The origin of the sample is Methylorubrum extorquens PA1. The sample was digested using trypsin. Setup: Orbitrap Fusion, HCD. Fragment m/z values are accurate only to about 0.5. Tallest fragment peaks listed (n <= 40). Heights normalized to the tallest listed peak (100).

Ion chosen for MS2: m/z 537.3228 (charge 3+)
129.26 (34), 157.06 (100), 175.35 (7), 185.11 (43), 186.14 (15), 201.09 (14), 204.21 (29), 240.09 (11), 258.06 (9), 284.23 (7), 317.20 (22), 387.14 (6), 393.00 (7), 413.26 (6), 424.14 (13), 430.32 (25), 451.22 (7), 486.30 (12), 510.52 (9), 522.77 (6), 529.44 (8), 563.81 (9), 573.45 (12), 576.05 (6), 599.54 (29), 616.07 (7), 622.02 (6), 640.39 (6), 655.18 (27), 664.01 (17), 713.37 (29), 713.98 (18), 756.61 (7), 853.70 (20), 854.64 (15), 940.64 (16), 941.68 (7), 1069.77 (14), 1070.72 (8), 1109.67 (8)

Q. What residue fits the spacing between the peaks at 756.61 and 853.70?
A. Gap of 97.09 observed, consistent with residue mass 97.05 for proline (P).

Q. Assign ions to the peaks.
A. y2 at 204.21, y3 at 317.20, y4 at 430.32, y5 at 529.44, y7 at 756.61, y8 at 853.70, y9 at 940.64, y10 at 1069.77, y11 2+ at 599.54, y12 2+ at 664.01, y13 2+ at 713.37, b2 at 185.11, b3 at 284.23, b4 at 413.26, y1-H2O at 129.26, y12-H2O 2+ at 655.18, a2 at 157.06, y9 isotope at 941.68, y10 isotope at 1070.72

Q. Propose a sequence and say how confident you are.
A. AIVEKESPNLVILGK
Reliability: very strong, 99%

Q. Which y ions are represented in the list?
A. y2, y3, y4, y5, y7, y8, y9, y10, y11, y12 and y13.